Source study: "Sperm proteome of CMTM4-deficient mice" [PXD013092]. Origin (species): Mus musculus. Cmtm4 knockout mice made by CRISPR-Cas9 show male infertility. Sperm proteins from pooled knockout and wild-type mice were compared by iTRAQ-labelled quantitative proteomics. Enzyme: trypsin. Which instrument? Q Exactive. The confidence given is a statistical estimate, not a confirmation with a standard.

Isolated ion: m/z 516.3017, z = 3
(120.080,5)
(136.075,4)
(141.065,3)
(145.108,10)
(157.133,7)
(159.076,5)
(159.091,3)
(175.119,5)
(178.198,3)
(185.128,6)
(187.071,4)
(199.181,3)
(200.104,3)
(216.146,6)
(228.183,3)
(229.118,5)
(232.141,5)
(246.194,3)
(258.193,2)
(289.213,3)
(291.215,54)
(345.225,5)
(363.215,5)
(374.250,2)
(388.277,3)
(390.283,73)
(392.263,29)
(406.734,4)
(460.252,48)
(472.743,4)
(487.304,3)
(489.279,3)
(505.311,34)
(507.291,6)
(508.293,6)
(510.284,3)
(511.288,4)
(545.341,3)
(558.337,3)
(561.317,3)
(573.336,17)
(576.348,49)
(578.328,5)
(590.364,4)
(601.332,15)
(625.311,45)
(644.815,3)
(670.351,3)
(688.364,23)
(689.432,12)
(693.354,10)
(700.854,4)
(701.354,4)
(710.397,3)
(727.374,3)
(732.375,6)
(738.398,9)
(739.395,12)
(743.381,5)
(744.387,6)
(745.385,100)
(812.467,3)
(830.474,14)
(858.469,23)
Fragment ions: 145.108 whole tag | 157.133 internal IA-CO | 159.076 internal AD-CO | 185.128 internal IA | 187.071 internal AD | 229.118 internal LD | 232.141 b(1) | 291.215 y(1) | 345.225 b(2) | 390.283 y(2) | 460.252 b(3) | 487.304 y(3)-H2O | 505.311 y(3) | 545.341 a(4) | 558.337 y(4)-H2O | 573.336 b(4) | 576.348 y(4) | 670.351 b(5)-H2O | 688.364 b(5) | 689.432 y(5) | 727.374 b(6)-H2O | 745.385 b(6) | 830.474 a(7) | 858.469 b(7)
Hits:
  [iTRAQ4plex]-SLDLDGIIADVK[iTRAQ4plex], 0.99
PTMs: an iTRAQ 4-plex tag on the N-terminus and an iTRAQ 4-plex tag on K12
Theoretical neutral mass: 1545.8858 Da
Error: -1.6 ppm
Matched intensity: 67%
Measured neutral mass: 1545.883 Da
Residues whose order the peaks leave open: none